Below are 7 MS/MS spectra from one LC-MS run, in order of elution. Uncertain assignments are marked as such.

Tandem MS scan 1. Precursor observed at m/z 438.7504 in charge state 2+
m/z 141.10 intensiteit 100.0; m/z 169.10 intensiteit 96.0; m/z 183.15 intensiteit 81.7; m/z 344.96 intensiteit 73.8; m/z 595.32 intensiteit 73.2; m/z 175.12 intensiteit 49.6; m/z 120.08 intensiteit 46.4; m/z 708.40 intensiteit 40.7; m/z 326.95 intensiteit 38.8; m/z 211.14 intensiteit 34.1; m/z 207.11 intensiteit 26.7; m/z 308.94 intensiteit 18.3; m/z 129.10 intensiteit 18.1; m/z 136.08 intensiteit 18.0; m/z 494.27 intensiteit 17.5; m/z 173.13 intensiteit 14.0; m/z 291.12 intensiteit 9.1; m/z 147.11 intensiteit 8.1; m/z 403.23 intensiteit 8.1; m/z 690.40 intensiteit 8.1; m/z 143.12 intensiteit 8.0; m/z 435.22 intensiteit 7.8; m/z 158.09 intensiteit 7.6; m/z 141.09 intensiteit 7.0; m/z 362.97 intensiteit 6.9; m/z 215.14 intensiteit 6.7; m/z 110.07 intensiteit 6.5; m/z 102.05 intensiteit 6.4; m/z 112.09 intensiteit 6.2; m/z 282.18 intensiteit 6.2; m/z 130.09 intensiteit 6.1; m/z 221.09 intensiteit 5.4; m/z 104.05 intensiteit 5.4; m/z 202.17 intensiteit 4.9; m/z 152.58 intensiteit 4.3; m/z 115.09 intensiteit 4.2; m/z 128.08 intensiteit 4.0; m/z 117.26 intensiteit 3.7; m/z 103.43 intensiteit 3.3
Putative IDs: {"APLTGYVR": "very likely"}
Mods: none
Intensity explained: 64%
Order not fixed by the main ion series: G5-V7
Labelled peaks: y1 at 175.12, y4 at 494.27, y5 at 595.32, y6 at 708.40, y7²⁺ at 403.23, b2 at 169.10, b3 at 282.18, y1-NH3 at 158.09, y6-H2O at 690.40, a2 at 141.10, internal PL-CO at 183.15, internal PL at 211.14, internal LT at 215.14, internal GY at 221.09, internal LTGY at 435.22, imm R-NH3 at 112.09, imm Y at 136.08

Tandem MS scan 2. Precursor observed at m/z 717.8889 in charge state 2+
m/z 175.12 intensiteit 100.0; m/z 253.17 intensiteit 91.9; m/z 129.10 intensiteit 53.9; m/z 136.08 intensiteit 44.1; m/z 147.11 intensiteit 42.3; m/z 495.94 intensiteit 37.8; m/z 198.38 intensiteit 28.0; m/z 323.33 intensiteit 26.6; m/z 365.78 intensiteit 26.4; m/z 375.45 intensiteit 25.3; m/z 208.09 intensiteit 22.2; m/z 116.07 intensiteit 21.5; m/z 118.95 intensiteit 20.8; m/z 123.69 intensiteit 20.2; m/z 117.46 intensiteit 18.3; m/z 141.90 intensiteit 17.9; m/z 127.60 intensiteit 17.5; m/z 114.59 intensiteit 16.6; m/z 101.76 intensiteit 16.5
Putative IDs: no confident match

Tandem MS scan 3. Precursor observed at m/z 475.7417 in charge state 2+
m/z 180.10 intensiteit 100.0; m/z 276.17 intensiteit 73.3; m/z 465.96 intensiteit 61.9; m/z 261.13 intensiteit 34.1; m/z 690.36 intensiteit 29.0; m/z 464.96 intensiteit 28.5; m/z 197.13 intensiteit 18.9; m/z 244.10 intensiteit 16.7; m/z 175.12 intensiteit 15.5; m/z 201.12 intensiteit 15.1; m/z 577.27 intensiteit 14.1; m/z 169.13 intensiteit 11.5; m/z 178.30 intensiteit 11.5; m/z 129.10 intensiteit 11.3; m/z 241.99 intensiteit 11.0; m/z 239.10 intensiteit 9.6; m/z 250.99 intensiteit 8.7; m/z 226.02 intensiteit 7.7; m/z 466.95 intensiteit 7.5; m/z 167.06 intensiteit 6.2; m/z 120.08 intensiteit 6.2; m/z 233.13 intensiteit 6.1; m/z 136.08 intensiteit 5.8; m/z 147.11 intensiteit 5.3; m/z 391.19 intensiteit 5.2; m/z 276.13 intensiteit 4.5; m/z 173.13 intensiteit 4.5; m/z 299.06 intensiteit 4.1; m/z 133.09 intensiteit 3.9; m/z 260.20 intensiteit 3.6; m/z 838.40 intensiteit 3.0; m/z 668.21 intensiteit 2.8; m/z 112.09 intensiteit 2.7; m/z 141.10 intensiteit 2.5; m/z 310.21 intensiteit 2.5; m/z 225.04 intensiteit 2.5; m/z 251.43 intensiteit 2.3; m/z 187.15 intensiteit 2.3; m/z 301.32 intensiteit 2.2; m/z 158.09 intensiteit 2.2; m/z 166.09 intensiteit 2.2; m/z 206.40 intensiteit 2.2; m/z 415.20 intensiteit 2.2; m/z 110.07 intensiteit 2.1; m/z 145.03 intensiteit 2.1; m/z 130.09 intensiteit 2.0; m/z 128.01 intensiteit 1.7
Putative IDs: {"LM[Oxidation]IWDTR": "very likely"}
Mods: oxidation on M2
Intensity explained: 35%
Order not fixed by the main ion series: L1-M2
Labelled peaks: y1 at 175.12, y2 at 276.17, y3 at 391.19, y4 at 577.27, y5 at 690.36, b2 at 261.13, y1-NH3 at 158.09, b2-CH4SO at 197.13, b3-CH4SO at 310.21, a2 at 233.13, internal IWD at 415.20, imm R-NH3 at 112.09

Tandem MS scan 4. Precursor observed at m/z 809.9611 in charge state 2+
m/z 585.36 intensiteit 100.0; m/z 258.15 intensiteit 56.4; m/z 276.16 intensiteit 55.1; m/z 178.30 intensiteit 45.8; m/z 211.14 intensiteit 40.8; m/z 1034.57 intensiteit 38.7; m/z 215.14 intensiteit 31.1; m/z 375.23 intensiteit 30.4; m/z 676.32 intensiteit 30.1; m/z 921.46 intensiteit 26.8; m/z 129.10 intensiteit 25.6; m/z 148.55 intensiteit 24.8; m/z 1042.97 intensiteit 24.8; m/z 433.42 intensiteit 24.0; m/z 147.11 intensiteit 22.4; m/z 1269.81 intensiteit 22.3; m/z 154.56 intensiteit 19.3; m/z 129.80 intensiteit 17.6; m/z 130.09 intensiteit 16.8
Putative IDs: {"TLAEHQQLIPLVEK": "very likely"}
Mods: none
Intensity explained: 64%
Order not fixed by the main ion series: T1-L2, A3-I9, P10-L11
Labelled peaks: y1 at 147.11, y2 at 276.16, y3 at 375.23, y5 at 585.36, b2 at 215.14, b9 at 1034.57, y1-H2O at 129.10, y1-NH3 at 130.09, y2-H2O at 258.15, internal IP at 211.14

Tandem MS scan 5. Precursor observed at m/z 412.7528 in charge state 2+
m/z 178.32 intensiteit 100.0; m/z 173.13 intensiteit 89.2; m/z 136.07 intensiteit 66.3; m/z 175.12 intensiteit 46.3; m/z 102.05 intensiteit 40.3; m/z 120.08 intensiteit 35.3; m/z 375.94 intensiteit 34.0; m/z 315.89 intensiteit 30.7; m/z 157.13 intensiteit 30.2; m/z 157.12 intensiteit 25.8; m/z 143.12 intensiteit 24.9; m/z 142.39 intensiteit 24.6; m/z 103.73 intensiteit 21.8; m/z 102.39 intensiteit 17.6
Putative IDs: {"TPPILQR": "long shot"}
Labelled peaks: y1 at 175.12

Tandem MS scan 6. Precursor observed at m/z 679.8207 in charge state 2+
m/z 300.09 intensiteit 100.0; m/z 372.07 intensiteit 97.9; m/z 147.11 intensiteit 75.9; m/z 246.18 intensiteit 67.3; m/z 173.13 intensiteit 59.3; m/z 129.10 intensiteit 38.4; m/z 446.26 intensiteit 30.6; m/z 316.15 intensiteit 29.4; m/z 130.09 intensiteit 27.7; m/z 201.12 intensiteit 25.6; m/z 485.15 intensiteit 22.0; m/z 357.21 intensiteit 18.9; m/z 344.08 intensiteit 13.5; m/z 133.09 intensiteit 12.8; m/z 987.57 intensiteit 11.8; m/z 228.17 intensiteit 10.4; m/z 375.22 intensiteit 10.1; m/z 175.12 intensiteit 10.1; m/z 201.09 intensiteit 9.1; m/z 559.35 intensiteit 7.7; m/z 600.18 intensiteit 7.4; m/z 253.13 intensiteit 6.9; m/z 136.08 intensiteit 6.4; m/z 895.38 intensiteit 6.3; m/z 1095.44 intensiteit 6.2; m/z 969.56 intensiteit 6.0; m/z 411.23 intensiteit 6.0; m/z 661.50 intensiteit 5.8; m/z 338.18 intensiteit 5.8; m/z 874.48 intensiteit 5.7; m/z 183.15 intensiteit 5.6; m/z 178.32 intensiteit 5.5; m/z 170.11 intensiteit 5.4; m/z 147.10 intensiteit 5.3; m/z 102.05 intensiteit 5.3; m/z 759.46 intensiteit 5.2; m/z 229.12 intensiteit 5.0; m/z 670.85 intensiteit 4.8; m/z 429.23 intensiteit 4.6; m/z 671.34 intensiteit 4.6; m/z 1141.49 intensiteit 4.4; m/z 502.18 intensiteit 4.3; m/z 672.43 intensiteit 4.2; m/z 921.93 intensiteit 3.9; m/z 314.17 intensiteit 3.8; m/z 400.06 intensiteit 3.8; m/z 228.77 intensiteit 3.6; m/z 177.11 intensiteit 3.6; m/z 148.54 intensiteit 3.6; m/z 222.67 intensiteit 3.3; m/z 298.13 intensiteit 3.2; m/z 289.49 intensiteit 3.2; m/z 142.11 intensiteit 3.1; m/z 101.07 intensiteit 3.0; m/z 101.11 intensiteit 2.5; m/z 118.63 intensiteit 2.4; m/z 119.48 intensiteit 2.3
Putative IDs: no confident match

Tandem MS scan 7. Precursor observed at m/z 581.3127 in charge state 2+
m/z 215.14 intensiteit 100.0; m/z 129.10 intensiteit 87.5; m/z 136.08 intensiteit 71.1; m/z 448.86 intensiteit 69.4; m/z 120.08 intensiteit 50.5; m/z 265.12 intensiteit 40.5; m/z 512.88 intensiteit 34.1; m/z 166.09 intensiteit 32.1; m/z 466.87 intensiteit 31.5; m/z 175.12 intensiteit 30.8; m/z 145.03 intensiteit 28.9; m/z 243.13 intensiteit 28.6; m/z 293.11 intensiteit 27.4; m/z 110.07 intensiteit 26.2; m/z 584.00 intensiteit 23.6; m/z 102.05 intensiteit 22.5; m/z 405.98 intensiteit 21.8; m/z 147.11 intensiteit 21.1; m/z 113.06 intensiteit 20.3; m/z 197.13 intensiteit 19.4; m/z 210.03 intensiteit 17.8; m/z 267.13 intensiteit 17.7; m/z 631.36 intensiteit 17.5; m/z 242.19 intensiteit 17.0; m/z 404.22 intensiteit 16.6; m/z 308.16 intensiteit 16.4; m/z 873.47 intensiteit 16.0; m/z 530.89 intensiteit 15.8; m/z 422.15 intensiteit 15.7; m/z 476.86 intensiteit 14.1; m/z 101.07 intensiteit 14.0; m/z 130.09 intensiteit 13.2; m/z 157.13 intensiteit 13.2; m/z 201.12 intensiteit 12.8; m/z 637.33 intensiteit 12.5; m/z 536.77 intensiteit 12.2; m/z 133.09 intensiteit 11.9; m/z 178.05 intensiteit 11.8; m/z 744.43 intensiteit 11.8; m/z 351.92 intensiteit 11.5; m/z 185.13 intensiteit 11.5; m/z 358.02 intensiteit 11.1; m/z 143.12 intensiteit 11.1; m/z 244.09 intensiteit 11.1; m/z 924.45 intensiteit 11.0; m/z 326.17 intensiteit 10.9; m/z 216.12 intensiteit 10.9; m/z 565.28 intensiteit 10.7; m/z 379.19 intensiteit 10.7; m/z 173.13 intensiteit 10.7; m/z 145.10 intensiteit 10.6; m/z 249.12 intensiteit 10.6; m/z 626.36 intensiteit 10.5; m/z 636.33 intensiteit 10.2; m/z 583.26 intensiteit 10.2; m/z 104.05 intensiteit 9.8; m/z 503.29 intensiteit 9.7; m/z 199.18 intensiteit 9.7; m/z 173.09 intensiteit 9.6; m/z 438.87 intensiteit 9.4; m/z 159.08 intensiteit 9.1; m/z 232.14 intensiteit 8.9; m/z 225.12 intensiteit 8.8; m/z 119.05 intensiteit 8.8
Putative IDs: no peptide assigned

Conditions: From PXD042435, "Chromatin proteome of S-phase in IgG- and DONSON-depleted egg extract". Taxon: Xenopus laevis. Conditions of this sample: material: egg extract replicating chromatin; fraction: band 09. Digested with trypsin. Instrument used: Orbitrap Fusion Lumos.